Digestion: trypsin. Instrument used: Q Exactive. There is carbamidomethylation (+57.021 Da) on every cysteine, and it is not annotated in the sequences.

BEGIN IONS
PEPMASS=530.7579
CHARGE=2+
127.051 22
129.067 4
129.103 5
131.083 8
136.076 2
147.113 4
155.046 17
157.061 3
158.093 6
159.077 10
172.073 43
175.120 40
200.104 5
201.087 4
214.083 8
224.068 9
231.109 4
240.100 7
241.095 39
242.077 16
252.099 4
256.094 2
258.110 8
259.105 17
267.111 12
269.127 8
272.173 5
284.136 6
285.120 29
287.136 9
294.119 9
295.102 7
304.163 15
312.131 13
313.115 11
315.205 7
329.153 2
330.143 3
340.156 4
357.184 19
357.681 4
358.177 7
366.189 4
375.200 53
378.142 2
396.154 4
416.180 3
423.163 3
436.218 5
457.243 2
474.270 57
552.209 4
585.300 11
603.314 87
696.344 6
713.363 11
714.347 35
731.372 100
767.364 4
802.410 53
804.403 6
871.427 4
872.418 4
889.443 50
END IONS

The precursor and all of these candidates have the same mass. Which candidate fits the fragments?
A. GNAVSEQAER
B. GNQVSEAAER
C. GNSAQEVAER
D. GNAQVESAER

C; GNSAQEVAER.

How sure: 99%
Assigned peaks:
SA-CO internal	131.08
b2-NH3+	155.05
y1-NH3+	158.09
SA internal	159.08
b2+	172.07
y1+	175.12
AQ internal	200.10
AE internal	201.09
a3+	231.11
QE-H2O internal	240.10
b3-H2O+	241.10
b3-NH3+	242.08
QE internal	258.11
b3+	259.11
y2-NH3+	287.14
y2+	304.16
b4-H2O+	312.13
b4-NH3+	313.12
b4+	330.14
y3-NH3+	358.18
y6++	366.19
y3+	375.20
SAQE internal	416.18
y8-H2O++	436.22
y4-NH3+	457.24
y4+	474.27
y5-H2O+	585.30
y5+	603.31
y6-H2O+	713.36
y6-NH3+	714.35
y6+	731.37
y7+	802.41
y8-H2O+	871.43
y8-NH3+	872.42
y8+	889.44